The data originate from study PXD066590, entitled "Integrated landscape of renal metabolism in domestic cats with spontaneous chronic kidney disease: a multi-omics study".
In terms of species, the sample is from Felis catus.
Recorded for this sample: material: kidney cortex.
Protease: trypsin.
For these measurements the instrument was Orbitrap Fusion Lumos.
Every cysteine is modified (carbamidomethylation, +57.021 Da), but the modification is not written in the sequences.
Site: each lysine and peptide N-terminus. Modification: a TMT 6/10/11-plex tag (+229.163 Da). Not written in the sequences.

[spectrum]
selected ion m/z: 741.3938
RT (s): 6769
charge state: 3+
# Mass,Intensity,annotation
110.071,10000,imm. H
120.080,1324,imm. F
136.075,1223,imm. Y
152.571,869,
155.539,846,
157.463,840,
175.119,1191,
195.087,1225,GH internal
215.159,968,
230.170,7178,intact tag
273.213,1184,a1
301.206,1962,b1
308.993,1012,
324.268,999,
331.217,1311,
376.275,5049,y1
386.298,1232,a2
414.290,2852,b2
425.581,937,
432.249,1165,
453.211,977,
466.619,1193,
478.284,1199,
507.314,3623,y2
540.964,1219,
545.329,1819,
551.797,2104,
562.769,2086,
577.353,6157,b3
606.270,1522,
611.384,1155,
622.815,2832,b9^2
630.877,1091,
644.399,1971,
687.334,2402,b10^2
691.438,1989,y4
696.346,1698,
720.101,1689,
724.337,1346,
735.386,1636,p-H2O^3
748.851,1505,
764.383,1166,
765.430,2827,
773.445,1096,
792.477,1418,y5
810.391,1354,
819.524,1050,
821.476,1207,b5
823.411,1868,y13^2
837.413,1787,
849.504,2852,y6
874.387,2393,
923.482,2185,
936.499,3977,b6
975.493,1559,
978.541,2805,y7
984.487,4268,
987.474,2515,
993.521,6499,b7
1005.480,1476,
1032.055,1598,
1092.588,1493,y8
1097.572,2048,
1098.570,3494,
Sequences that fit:
- AIYPFDGHNEGTLAMK, 99%
Modifications: only the fixed ones
Calculated monoisotopic mass: 2221.1607 Da
Share of listed intensity explained: 54%
Backbone bonds with an ion: 13 of 15
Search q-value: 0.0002
Protein match: Formin-binding protein 1-like (FNBP1L, A0ABI7YD32)
Position in protein: 545-560
Protein's organism: Felis catus
Observed mass: 2221.160 Da
Order taken from the database: P4-F5, L13-A14